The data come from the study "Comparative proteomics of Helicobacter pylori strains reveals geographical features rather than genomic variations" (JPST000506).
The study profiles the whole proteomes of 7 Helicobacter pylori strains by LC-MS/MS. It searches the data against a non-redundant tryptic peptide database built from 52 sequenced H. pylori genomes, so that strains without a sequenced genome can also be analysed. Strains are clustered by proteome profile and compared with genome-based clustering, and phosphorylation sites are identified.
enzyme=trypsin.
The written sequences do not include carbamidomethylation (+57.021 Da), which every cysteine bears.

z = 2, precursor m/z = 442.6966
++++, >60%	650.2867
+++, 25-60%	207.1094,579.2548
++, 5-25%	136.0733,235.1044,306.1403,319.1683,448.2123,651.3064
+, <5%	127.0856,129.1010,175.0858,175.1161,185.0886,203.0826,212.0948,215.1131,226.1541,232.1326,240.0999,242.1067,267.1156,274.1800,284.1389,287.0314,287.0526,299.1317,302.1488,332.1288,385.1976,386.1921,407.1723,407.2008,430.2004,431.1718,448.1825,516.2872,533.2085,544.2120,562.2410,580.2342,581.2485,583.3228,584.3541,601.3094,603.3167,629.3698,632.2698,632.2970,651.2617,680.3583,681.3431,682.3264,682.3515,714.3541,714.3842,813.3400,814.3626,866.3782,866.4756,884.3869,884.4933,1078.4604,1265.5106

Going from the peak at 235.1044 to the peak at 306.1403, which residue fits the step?
The interval measures 71.0359 and matches alanine (A), residue mass 71.0371.

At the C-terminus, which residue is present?
R = arginine.

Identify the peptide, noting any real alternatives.
AYAMESGR
Probability: 99%

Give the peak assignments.
650.2867 [y6+], 207.1094 [a2+], 579.2548 [y5+], 235.1044 [b2+], 448.2123 [y4+], 136.0733 [immonium Y], 319.1683 [y3+], 306.1403 [b3+], 302.1488 [y3-NH3+], 884.3869 [precursor+], 175.0858 [int AM-CO], 203.0826 [int AM], 813.3400 [y7+], 407.1723 [y7++], 430.2004 [y4-H2O+], 175.1161 [y1+], 215.1131 [y2-NH3+], 632.2698 [y6-H2O+]

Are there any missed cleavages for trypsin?
Zero.